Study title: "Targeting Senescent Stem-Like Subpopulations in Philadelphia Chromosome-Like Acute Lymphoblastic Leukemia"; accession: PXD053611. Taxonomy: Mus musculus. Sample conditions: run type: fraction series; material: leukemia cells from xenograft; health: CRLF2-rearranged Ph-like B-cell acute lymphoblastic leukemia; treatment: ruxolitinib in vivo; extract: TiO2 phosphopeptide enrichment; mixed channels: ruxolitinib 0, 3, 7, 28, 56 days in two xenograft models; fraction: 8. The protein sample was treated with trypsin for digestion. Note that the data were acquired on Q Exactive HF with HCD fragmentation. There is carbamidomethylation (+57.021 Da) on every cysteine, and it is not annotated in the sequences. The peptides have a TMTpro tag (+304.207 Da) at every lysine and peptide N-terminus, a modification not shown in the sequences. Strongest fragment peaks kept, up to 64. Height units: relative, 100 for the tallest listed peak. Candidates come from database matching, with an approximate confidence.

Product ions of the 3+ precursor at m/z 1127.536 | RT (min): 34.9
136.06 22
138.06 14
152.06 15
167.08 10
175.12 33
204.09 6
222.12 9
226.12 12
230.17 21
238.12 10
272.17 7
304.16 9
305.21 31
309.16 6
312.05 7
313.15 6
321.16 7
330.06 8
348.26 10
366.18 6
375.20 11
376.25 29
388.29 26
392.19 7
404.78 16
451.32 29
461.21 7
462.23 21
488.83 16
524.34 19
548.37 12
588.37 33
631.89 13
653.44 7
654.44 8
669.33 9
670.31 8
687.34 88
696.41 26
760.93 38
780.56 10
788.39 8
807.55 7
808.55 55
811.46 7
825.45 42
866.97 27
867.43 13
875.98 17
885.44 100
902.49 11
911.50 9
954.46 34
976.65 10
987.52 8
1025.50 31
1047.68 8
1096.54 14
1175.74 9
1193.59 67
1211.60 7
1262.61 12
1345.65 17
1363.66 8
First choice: AKPAAQSEEETATS(ph)PAAS(ph)PTPQSAER
Probability: 0.80
Lower-ranked matches: AKPAAQSEEET(ph)ATSPAAS(ph)PTPQSAER - 0.10; AKPAAQSEEETAT(ph)SPAAS(ph)PTPQSAER - 0.05
Organism: Mus musculus | Neutral mass: 3379.586 Da
Annotated peaks under the best match:
136.06 22 ?
138.06 14 ?
152.06 15 ?
167.08 10 ?
175.12 33 y1
204.09 6 ?
222.12 9 ?
226.12 12 internal PQ
230.17 21 ?
238.12 10 ?
272.17 7 ?
304.16 9 y2
305.21 31 whole tag
309.16 6 ?
312.05 7 ?
313.15 6 internal PQS
321.16 7 ?
330.06 8 ?
348.26 10 a1
366.18 6 ?
375.20 11 y3
376.25 29 b1
388.29 26 ?
392.19 7 ?
404.78 16 b2^2
451.32 29 ?
461.21 7 ?
462.23 21 y4
488.83 16 b4^2
524.34 19 b5^2
548.37 12 ?
588.37 33 b6^2
631.89 13 b7^2
653.44 7 ?
654.44 8 ?
669.33 9 y6-H2O
670.31 8 y6-NH3
687.34 88 y6
696.41 26 b8^2
760.93 38 b9^2
780.56 10 a2
788.39 8 y7
807.55 7 ?
808.55 55 b2
811.46 7 ?
825.45 42 b10^2
866.97 27 b11-H2O^2
867.43 13 y8-H2O
875.98 17 b11^2
885.44 100 y8
902.49 11 b12-H2O^2
911.50 9 b12^2
954.46 34 y9-H3PO4
976.65 10 b4
987.52 8 ?
1025.50 31 y10-H3PO4
1047.68 8 b5
1096.54 14 y11-H3PO4
1175.74 9 b6
1193.59 67 y12-H3PO4
1211.60 7 ?
1262.61 12 ?
1345.65 17 ?
1363.66 8 ?